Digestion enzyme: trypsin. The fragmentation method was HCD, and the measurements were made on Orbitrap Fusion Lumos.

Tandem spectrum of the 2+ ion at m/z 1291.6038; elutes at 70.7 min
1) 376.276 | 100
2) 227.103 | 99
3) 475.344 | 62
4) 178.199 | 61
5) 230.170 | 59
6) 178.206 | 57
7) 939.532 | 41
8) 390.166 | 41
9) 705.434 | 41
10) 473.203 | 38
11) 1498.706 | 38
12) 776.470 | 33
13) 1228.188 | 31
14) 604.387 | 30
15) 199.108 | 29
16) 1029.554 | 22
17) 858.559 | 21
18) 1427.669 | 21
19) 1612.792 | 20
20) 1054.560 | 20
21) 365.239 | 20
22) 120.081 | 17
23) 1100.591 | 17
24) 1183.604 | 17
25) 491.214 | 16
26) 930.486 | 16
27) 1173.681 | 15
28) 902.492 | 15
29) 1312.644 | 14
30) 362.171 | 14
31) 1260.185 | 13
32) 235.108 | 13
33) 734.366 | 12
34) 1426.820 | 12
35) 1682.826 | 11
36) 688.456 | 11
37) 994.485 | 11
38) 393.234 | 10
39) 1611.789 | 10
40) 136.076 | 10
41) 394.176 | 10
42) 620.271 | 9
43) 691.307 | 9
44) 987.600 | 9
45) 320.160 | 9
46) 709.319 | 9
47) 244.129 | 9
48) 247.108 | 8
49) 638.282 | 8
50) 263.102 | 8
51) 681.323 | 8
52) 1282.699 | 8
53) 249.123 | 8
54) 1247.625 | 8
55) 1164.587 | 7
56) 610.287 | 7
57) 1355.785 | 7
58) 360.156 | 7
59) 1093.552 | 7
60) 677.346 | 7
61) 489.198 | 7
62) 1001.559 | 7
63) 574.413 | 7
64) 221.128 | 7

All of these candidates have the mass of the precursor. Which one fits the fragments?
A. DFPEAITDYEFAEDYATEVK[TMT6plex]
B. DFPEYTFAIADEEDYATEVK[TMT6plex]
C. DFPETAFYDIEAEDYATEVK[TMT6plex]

Option: B; peptide: DFPEYTFAIADEEDYATEVK[TMT6plex]. The b and y ion matches total 11 for A, 16 for B and 12 for C.

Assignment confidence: almost certain
Identified fragments: 376.276 = y1 | 475.344 = y2 | 604.387 = y3 | 705.434 = y4 | 776.470 = y5 | 939.532 = y6 | 1054.560 = y7 | 1183.604 = y8 | 1312.644 = y9 | 1427.669 = y10 | 1498.706 = y11 | 1611.789 = y12 | 1682.826 = y13 | 263.102 = b2 | 360.156 = b3 | 489.198 = b4 | 235.108 = a2 | 320.160 = internal-TFA | 390.166 = internal-PEY | 491.214 = internal-PEYT | 638.282 = internal-PEYTF | 709.319 = internal-PEYTFA | 120.081 = imm. F | 136.076 = imm. Y | 230.170 = tag ion